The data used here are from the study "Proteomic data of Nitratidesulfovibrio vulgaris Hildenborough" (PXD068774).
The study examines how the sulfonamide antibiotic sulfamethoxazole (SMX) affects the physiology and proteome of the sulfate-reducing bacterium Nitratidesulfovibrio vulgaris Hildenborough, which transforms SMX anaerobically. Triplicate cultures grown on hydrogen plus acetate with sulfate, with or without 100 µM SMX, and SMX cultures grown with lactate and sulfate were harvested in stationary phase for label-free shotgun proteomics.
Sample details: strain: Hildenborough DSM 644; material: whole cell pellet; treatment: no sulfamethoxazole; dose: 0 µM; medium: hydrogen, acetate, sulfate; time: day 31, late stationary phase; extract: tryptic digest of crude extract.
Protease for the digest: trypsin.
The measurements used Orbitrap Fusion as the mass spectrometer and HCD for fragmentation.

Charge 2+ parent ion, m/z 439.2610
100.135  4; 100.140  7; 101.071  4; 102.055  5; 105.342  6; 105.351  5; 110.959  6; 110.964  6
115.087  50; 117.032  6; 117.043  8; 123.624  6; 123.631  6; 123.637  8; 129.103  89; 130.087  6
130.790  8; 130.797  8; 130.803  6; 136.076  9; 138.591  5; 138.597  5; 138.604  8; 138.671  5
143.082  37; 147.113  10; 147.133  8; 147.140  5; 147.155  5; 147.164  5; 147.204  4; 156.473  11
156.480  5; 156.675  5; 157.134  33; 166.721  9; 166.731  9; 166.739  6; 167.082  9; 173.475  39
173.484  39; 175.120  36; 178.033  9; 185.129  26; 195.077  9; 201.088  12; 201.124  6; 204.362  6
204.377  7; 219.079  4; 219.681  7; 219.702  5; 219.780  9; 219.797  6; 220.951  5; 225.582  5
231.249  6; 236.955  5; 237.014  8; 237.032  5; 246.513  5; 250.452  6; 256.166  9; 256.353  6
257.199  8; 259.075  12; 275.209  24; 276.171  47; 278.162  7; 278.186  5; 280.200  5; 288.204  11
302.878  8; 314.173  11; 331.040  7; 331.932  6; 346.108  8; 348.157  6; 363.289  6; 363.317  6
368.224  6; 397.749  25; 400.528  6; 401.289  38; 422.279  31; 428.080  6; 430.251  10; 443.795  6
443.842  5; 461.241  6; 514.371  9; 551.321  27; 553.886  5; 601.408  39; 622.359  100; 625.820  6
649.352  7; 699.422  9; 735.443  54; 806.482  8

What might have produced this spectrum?
- AAIAEFKK (0.99)

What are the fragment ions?
  102.06 imm. E
  115.09 a2
  129.10 y1-18
  130.09 y1-17
  143.08 b2
  147.11 y1
  256.17 b3
  257.20 y2-18
  275.21 y2
  314.17 internal IAE
  348.16 internal AEF
  368.22 y6^2
  422.28 y3
  461.24 internal IAEF
  551.32 y4
  622.36 y5
  735.44 y6
  806.48 y7

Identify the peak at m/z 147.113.
That peak, m/z 147.113, is y1: the last residue (K), charge 1+.

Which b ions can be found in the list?
b2 and b3.